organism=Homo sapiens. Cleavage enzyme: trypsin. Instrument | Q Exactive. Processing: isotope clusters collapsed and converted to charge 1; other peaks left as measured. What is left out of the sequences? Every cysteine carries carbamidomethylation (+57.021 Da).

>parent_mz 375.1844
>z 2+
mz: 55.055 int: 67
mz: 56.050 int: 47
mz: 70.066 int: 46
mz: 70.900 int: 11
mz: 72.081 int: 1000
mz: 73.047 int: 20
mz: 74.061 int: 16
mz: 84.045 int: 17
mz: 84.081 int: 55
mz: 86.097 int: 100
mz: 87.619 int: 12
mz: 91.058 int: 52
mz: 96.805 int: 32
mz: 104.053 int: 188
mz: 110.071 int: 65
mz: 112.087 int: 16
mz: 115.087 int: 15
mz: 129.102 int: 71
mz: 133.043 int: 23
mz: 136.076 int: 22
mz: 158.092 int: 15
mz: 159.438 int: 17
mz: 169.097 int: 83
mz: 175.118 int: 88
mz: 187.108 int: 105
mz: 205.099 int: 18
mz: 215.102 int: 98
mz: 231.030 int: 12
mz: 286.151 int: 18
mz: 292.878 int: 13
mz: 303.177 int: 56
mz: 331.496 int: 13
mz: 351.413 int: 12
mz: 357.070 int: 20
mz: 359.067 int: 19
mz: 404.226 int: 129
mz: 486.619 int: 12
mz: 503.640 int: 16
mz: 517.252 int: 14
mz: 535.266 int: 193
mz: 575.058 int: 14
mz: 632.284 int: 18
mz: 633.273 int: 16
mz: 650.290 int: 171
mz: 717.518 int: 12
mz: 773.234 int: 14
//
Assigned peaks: 175.118 (y1), 303.177 (y3), 404.226 (y4), 535.266 (y5), 650.290 (y6), 215.102 (b2), 158.092 (y1-NH3), 286.151 (y3-NH3), 517.252 (y5-H2O), 632.284 (y6-H2O), 187.108 (a2), 72.081 (imm V), 74.061 (imm T), 104.053 (imm M), 112.087 (imm R-NH3)
Best match: VDMTGAR 0.99
Calculated mass: 748.3538 Da; Matched intensity: 69%; Bond coverage: 5 of 6; Species: Homo sapiens; Precursor neutral mass: 748.354 Da; Cleavage: one end was not made by the enzyme; Order not shown by the fragments: G5-A6